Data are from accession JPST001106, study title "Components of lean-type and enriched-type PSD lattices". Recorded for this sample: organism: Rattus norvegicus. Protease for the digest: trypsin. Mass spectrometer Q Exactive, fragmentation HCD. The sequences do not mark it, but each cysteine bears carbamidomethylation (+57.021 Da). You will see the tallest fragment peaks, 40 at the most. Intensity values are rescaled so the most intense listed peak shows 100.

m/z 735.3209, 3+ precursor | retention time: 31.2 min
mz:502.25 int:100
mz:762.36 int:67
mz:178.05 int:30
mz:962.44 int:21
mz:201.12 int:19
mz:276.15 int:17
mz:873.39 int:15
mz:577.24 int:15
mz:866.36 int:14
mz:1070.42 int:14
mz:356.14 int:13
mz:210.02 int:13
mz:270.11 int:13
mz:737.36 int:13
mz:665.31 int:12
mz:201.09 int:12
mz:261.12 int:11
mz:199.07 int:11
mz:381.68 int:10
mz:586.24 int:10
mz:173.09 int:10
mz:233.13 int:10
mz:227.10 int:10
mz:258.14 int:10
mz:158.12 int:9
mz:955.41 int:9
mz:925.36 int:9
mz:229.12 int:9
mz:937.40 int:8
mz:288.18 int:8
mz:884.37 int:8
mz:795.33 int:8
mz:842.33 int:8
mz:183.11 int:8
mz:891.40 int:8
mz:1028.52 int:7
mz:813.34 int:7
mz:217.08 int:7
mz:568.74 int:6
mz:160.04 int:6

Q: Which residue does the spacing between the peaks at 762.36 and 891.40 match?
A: gap=129.04; residue=glutamate (E); residue mass=129.04

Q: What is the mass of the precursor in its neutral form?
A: 2202.941 Da, found by subtracting 1.00728 from the m/z and multiplying the difference by 3.

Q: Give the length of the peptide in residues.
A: 21 residues long.

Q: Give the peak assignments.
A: 173.09 [internal TA] | 199.07 [internal DT-H2O] | 201.09 [internal AE] | 201.12 [a2+] | 217.08 [internal DT] | 227.10 [internal EP] | 229.12 [b2+] | 233.13 [internal PY-CO] | 258.14 [y2-H2O+] | 261.12 [internal PY] | 276.15 [y2+] | 356.14 [internal PEE] | 381.68 [y6++] | 502.25 [y4+] | 577.24 [b12-H2O++] | 586.24 [b12++] | 665.31 [y5+] | 762.36 [y6+] | 795.33 [b8-H2O+] | 813.34 [b8+] | 866.36 [b9-H2O+] | 873.39 [y7-H2O+] | 884.37 [b9+] | 891.40 [y7+] | 937.40 [b10-H2O+] | 955.41 [b10+] | 962.44 [y8+] | 1070.42 [b11+]

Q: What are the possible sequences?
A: EVSSHEGSAADTAAEPYPEEK (confidence 99%)

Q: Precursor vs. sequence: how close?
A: Calculation gives m/z 735.3257, hence an error of -6.5 ppm.